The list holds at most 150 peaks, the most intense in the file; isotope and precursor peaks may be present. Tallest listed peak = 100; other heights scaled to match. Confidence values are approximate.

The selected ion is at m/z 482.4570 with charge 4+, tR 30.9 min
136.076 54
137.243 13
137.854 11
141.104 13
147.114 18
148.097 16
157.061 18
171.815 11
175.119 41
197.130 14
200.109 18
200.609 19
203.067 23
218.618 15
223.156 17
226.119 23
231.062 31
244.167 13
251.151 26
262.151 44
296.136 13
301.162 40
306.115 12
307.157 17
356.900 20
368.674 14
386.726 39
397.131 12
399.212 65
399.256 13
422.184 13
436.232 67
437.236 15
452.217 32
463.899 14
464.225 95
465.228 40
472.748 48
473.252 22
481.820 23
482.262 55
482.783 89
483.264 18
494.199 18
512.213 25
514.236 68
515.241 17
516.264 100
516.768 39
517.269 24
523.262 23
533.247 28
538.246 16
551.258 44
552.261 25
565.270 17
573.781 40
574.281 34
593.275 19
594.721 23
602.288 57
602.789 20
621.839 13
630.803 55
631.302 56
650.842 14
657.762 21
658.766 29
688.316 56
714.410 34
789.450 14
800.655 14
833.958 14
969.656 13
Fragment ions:
175.119	y(1) +R
262.151	y(2) +S
399.212	y(3) +H
200.109	y(3) 2+
514.236	y(4) +D
307.157	y(5) 2+ +V
422.184	y(7) 2+ +DD
594.721	y(10) 2+ +DDD
658.766	y(11) 2+ +K
296.136	b(3) +TGH
512.213	b(5) +SE
657.762	b(12) 2+
494.199	b(5)-H2O
593.275	b(6)-H2O
515.241	y(4) isotope
Likeliest peptide: TGHSEVKDDDDDVDHSR
Match confidence: confident
Competing matches: nothing close
Elemental formula: C75H115N25O35 | Calculated monoisotopic mass: 1925.7987 Da | Error: +0.1 ppm | Residues whose order the peaks leave open: T1-H3, S4-E5

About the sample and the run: Sample from Arabidopsis thaliana. Sample conditions: material: seedlings; time: 8 days growth, 6 h biotin labelling; medium: liquid medium; extract: streptavidin-purified biotinylated proteins, on-bead trypsin digest. Enzymatic digestion was performed using trypsin. Data were collected on Q Exactive Plus.